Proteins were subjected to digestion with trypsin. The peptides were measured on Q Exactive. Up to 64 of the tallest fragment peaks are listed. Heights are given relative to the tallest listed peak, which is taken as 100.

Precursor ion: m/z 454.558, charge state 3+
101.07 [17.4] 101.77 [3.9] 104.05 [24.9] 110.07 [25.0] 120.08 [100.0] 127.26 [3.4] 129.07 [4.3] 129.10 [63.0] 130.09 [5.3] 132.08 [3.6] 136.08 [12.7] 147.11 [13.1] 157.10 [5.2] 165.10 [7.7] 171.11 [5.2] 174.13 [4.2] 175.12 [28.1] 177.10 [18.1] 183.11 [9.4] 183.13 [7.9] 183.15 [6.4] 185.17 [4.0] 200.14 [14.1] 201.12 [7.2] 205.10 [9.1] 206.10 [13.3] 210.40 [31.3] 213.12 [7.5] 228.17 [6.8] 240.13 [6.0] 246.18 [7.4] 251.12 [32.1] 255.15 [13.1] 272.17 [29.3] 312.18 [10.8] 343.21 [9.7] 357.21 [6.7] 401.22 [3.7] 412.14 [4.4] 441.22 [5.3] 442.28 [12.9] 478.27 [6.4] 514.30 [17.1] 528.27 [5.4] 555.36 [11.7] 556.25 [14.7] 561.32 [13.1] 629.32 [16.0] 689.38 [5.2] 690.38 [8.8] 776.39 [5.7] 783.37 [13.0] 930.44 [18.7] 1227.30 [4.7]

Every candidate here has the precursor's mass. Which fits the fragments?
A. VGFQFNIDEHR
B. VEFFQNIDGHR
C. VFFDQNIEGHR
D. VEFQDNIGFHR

Best fit: A

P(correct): 99%
Interpreted peaks: 101.07 imm(Q); 110.07 imm(H); 120.08 imm(F); 129.10 a2+; 157.10 b2+; 175.12 y1+; 312.18 y2+; 441.22 y3+; 556.25 y4+; 783.37 y6+; 930.44 y7+